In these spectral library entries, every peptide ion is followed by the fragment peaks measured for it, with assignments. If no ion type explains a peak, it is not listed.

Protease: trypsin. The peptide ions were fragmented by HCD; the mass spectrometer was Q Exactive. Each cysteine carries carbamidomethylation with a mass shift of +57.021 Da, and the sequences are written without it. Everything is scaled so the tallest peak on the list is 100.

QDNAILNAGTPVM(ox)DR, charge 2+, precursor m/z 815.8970
m/z=412.145, intensity=100, ion=b4-17
m/z=1025.534, intensity=99, ion=y10-64
m/z=429.171, intensity=85, ion=b4
m/z=1089.536, intensity=76, ion=y10
m/z=341.108, intensity=74, ion=b3-17
m/z=976.450, intensity=73, ion=y9
m/z=912.450, intensity=70, ion=y9-64
m/z=791.369, intensity=61, ion=y7
m/z=175.119, intensity=51, ion=y1
m/z=633.301, intensity=47, ion=y5
m/z=411.161, intensity=43, ion=b4-18
m/z=798.412, intensity=39, ion=y8-64
m/z=862.408, intensity=36, ion=y8
m/z=727.371, intensity=36, ion=y7-64
m/z=569.304, intensity=36, ion=y5-64
m/z=244.092, intensity=35, ion=b2
m/z=358.133, intensity=32, ion=b3
m/z=301.114, intensity=31, ion=int(DNA)
m/z=525.230, intensity=29, ion=b5-17
m/z=1138.622, intensity=27, ion=y11-64
m/z=542.256, intensity=25, ion=b5
m/z=1202.613, intensity=17, ion=y11
m/z=524.244, intensity=16, ion=b5-18
m/z=299.171, intensity=15, ion=int(NAI)
m/z=340.123, intensity=15, ion=b3-18
m/z=734.350, intensity=15, ion=y6
m/z=186.087, intensity=13, ion=int(NA)
m/z=414.197, intensity=13, ion=int(DNAI)
m/z=158.092, intensity=13, ion=y1-17
m/z=227.065, intensity=12, ion=b2-17
m/z=806.891, intensity=11, ion=p-18^2
m/z=823.395, intensity=11, ion=b8-17
m/z=514.260, intensity=11, ion=a5
m/z=1072.518, intensity=10, ion=y10-17
m/z=290.145, intensity=10, ion=y2
m/z=1209.655, intensity=10, ion=y12-64
m/z=230.077, intensity=9, ion=int(DN)
m/z=437.183, intensity=9, ion=y3
m/z=226.083, intensity=9, ion=b2-18
m/z=401.179, intensity=8, ion=a4
m/z=373.181, intensity=7, ion=y3-64
m/z=228.135, intensity=7, ion=int(LN)
m/z=243.108, intensity=6, ion=int(NAG)
Probability correct: 0.99

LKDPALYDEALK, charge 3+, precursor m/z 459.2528
m/z=136.075, intensity=100, ion=immonium Y
m/z=738.364, intensity=34, ion=y6
m/z=129.102, intensity=32, ion=y1-18
m/z=575.303, intensity=30, ion=y5
m/z=316.113, intensity=30, ion=int(DEA)
m/z=147.112, intensity=28, ion=y1
m/z=525.301, intensity=24, ion=b5
m/z=130.086, intensity=16, ion=y1-17
m/z=284.122, intensity=16, ion=int(DPA)
m/z=331.233, intensity=16, ion=y3
m/z=260.196, intensity=15, ion=y2
m/z=357.213, intensity=13, ion=b3
m/z=479.178, intensity=13, ion=int(YDEA)
m/z=408.139, intensity=12, ion=int(YDE)
m/z=638.385, intensity=10, ion=b6
m/z=242.185, intensity=9, ion=b2
m/z=851.443, intensity=8, ion=y7
m/z=412.217, intensity=6, ion=int(KDPA)
Probability correct: 0.99

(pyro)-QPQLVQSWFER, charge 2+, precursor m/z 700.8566
m/z=337.150, intensity=100, ion=b3
m/z=852.397, intensity=41, ion=y6
m/z=724.339, intensity=26, ion=y5
m/z=175.118, intensity=23, ion=y1
m/z=450.233, intensity=22, ion=b4
m/z=951.462, intensity=21, ion=y7
m/z=422.240, intensity=15, ion=a4
m/z=120.081, intensity=14, ion=immonium F
m/z=451.230, intensity=10, ion=y3
m/z=835.375, intensity=10, ion=y6-17
m/z=209.091, intensity=6, ion=b2
m/z=834.392, intensity=6, ion=y6-18
m/z=1064.545, intensity=6, ion=y8
m/z=933.477, intensity=5, ion=b8-18 M+1
m/z=932.468, intensity=5, ion=b8-18
m/z=304.161, intensity=4, ion=y2
m/z=242.149, intensity=4, ion=int(QL)
m/z=214.155, intensity=4, ion=int(QL-28)
m/z=159.092, intensity=3, ion=immonium W
Probability correct: 0.90

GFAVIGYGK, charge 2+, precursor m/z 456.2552
m/z=177.102, intensity=100, ion=a2
m/z=120.081, intensity=95, ion=immonium F
m/z=205.097, intensity=58, ion=b2
m/z=424.218, intensity=45, ion=y4
m/z=537.299, intensity=44, ion=y5
m/z=276.133, intensity=31, ion=b3
m/z=204.134, intensity=30, ion=y2
m/z=707.402, intensity=26, ion=y7
m/z=129.102, intensity=26, ion=y1-18
m/z=367.197, intensity=17, ion=y3
m/z=143.118, intensity=16, ion=int(AV-28)
m/z=636.370, intensity=15, ion=y6
m/z=136.076, intensity=14, ion=immonium Y
m/z=147.113, intensity=13, ion=y1
m/z=130.086, intensity=8, ion=y1-17
m/z=171.112, intensity=8, ion=int(AV)
m/z=186.123, intensity=8, ion=y2-18
Probability correct: 0.99